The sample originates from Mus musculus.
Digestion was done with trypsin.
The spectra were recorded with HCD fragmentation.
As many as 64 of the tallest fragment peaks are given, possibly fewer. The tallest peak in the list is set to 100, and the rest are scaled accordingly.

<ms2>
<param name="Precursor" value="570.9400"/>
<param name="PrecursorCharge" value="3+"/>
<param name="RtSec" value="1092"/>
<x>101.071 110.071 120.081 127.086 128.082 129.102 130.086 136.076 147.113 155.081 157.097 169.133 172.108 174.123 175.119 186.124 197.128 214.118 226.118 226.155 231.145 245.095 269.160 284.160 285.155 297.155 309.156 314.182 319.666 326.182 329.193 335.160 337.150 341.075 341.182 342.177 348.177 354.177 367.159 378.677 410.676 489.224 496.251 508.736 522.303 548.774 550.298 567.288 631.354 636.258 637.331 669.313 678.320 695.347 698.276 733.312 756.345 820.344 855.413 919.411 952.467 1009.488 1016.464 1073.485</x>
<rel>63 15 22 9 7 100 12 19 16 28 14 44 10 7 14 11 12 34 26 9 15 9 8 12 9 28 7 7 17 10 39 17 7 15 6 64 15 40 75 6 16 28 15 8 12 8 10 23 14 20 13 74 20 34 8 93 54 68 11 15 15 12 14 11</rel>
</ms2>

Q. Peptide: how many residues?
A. Length: 17 residues.

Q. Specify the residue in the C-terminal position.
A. Arginine, R.

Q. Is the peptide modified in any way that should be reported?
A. Yes. To report: carbamidomethylation on the N-terminus, oxidation on M13 and carbamidomethylation on C14.

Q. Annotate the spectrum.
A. [(175.119, "y1+ +R"), (329.193, "y3+ +PG"), (489.224, "y4+ +C[Carbamidomethyl]"), (636.258, "y5+ +M[Oxidation]"), (733.312, "y6+ +P"), (367.159, "y6++"), (820.344, "y7+ +S"), (410.676, "y7++"), (919.411, "y8+ +V"), (1016.464, "y9+ +P"), (508.736, "y9++"), (1073.485, "y10+ +G"), (157.097, "b1+ +[Carbamidomethyl]-V"), (214.118, "b2+ +G"), (342.177, "b3+ +Q"), (496.251, "b5+ +PG"), (567.288, "b6+ +A"), (695.347, "b8+ +AG"), (669.313, "y6-CH4SO+"), (335.160, "y6-CH4SO++"), (756.345, "y7-CH4SO+"), (378.677, "y7-CH4SO++"), (855.413, "y8-CH4SO+"), (952.467, "y9-CH4SO+"), (1009.488, "y10-CH4SO+"), (678.320, "b8-NH3+"), (129.102, "a1+"), (186.124, "a2+"), (314.182, "a3+"), (127.086, "int PG-CO"), (155.081, "int PG"), (169.133, "int PV-CO"), (197.128, "int PV"), (226.118, "int QP"), (245.095, "int PM[Oxidation]"), (284.160, "int PVS"), (297.155, "int PGAA"), (341.182, "int GPVS"), (354.177, "int QPGA"), (101.071, "imm(Q)")]

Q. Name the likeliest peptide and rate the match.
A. [Carbamidomethyl]-VGQPGAAGPVSPM[Oxidation]C[Carbamidomethyl]PGR (probable)

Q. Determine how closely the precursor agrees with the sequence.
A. theoretical_mz=570.9399; error=+0.2 ppm.